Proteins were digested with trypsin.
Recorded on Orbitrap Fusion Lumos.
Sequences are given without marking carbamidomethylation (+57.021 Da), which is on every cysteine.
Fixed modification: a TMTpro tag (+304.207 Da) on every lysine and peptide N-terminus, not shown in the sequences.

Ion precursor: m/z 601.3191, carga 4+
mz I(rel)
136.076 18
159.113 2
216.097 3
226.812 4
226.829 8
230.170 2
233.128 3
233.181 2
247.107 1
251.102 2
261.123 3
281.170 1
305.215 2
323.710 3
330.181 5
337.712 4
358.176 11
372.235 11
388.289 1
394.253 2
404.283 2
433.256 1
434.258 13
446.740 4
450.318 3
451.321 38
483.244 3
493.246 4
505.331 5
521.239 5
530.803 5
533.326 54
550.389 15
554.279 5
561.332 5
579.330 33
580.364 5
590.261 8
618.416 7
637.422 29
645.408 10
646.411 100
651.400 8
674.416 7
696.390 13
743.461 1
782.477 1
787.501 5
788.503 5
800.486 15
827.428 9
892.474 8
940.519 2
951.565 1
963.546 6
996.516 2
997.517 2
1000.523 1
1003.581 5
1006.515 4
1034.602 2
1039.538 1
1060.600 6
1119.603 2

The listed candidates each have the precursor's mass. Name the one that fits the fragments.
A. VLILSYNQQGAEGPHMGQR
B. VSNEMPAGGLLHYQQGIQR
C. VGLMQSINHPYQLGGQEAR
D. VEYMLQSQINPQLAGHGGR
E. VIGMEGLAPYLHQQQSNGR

D, namely VEYMLQSQINPQLAGHGGR.

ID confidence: very strong, 99%
Fragment ions: y5 483.24, y6 554.28, y9 892.47, y9 2+ 446.74, y10 1006.52, y11 1119.60, b1 404.28, b2 533.33, b3 696.39, b4 827.43, b5 940.52, a2 505.33, imm Y 136.08, tag ion 305.22
Another precursor seems to contribute: EVIPPYYSVK/3 at m/z 601.69, with y1 451.32, y2 550.39, y3 637.42, b3 646.41, b4 743.46, y4 800.49, y5 963.55, b6 1003.58, y6 1060.60